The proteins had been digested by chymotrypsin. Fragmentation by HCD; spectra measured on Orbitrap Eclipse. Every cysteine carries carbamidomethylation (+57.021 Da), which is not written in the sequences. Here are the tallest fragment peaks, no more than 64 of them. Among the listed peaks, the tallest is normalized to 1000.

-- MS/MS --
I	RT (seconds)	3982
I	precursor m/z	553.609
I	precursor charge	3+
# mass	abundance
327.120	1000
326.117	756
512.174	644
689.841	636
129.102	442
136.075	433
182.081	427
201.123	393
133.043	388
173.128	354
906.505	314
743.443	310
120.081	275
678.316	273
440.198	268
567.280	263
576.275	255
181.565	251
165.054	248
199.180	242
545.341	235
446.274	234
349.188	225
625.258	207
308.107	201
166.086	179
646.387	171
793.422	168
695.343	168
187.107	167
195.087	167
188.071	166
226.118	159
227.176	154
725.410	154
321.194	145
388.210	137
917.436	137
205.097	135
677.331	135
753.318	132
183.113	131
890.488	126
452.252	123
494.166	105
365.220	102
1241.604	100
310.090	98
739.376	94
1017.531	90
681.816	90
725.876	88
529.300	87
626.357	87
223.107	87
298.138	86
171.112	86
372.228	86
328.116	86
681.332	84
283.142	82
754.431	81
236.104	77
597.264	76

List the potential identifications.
{"HGDSDLQLERINVY": "99%"}

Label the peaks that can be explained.
136.075: immonium Y
182.081: y1
195.087: b2
388.210: y6-H2O^2+
494.166: b5-H2O
512.174: b5
576.275: b10^2+
597.264: a6
625.258: b6
681.332: b12-NH3^2+
689.841: b12^2+
739.376: b13^2+
753.318: b7
793.422: y6
906.505: y7
1017.531: y8-NH3

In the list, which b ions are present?
b2, b5, b6, b7, b10, b12 and b13.

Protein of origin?
Tubulin beta-4A chain (TUBB4A, P04350), residues 37 to 50 (not unique: other genes encoding it, 3).

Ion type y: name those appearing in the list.
y1, y6 and y7.